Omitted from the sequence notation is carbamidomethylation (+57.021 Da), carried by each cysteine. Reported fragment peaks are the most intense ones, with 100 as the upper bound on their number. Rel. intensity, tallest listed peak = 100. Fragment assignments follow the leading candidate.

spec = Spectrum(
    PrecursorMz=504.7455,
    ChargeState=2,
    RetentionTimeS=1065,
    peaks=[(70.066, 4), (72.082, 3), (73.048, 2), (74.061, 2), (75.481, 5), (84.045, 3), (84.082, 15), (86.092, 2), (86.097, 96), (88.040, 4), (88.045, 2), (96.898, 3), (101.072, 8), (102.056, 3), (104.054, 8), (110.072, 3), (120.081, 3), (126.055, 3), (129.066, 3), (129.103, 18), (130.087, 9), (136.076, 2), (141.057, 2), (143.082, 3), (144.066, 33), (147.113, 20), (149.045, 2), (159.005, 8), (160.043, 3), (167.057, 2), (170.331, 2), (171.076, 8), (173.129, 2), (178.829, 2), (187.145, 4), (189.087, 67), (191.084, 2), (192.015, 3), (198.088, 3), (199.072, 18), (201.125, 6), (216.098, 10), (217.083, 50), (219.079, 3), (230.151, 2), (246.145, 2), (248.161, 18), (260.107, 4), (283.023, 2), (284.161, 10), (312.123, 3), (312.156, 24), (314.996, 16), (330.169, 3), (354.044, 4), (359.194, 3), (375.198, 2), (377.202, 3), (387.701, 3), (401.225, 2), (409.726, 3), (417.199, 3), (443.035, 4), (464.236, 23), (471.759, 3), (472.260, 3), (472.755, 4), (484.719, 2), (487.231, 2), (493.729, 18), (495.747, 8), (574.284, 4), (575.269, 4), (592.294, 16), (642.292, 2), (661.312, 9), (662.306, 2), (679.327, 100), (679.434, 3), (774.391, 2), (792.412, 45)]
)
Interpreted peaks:
74.061	immonium T
84.045	immonium E-18
84.082	immonium K-17
86.097	immonium L/I
88.040	a1
101.072	immonium Q
102.056	immonium E
129.103	y1-18
130.087	y1-17
147.113	y1
173.129	internal LS-28
189.087	a2
198.088	internal SQ-18
199.072	b2-18
201.125	internal LS
216.098	internal SQ
217.083	b2
230.151	y2-18
248.161	y2
312.156	b3-18
330.169	b3
359.194	y3-18
377.202	y3
387.701	y7-18^2
417.199	b4
464.236	y4
495.747	precursor-18^2
574.284	y5-18
575.269	y5-17
592.294	y5
661.312	y6-18
662.306	y6-17
679.327	y6
792.412	y7
Proposed sequence: DTLSQSETK
How sure: 0.99
Molecular formula: C40H69N11O19 | Share of listed intensity explained: 74% | Backbone bonds with an ion: 7 of 8

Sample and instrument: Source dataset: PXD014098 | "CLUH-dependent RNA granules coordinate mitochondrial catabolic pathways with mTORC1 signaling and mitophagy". The sample under study is from Mus musculus. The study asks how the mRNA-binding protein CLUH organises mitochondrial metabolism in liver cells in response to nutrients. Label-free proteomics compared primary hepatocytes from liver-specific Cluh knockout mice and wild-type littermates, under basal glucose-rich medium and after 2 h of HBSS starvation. Conditions of this sample: material: primary hepatocytes; genotype: liver-specific Cluh knockout. enzyme=trypsin. Instrument and fragmentation method: Q Exactive, HCD.